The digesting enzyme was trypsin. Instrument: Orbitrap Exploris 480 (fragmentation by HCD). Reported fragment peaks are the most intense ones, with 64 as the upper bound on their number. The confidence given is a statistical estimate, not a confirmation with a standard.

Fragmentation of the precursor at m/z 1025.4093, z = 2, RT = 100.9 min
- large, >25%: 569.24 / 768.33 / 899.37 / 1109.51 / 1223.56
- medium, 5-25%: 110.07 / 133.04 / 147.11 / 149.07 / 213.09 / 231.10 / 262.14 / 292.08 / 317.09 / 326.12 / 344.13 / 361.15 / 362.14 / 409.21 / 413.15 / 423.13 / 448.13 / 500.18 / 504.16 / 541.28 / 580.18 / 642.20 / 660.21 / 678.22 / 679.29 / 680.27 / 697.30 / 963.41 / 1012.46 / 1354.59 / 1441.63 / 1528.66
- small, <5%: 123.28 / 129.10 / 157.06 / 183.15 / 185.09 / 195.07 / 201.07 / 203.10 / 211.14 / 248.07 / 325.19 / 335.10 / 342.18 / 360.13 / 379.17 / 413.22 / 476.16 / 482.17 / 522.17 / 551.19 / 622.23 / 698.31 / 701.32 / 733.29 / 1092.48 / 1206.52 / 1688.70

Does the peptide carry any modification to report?
Yes, list carbamidomethylation on C4 and carbamidomethylation on C14.

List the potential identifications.
ETMC[Carbamidomethyl]SSMNPIMAQC[Carbamidomethyl]FDK
Probability correct: 0.99
Close rivals: none

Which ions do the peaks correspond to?
147.11 = y1 +K, 262.14 = y2 +D, 409.21 = y3 +F, 569.24 = y4 +C[Carbamidomethyl], 697.30 = y5 +Q, 768.33 = y6 +A, 899.37 = y7 +M, 1012.46 = y8 +I, 1109.51 = y9 +P, 1223.56 = y10 +N, 1354.59 = y11 +M, 1441.63 = y12 +S, 1528.66 = y13 +S, 1688.70 = y14 +C[Carbamidomethyl], 231.10 = b2 +ET, 362.14 = b3 +M, 522.17 = b4 +C[Carbamidomethyl], 129.10 = y1-H2O, 679.29 = y5-H2O, 680.27 = y5-NH3, 1092.48 = y9-NH3, 1206.52 = y10-NH3, 213.09 = b2-H2O, 344.13 = b3-H2O, 504.16 = b4-H2O, 678.22 = b6-H2O, 203.10 = a2, 183.15 = internal PI-CO, 211.14 = internal PI, 248.07 = internal C[Carbamidomethyl]S, 292.08 = internal MC[Carbamidomethyl], 317.09 = internal C[Carbamidomethyl]SS-H2O, 325.19 = internal NPI, 335.10 = internal C[Carbamidomethyl]SS, 342.18 = internal PIM, 360.13 = internal AQC[Carbamidomethyl], 413.22 = internal PIMA, 423.13 = internal C[Carbamidomethyl]FD, 541.28 = internal PIMAQ, 551.19 = internal QC[Carbamidomethyl]FD, 701.32 = internal PIMAQC[Carbamidomethyl], 133.04 = immonium C(cam)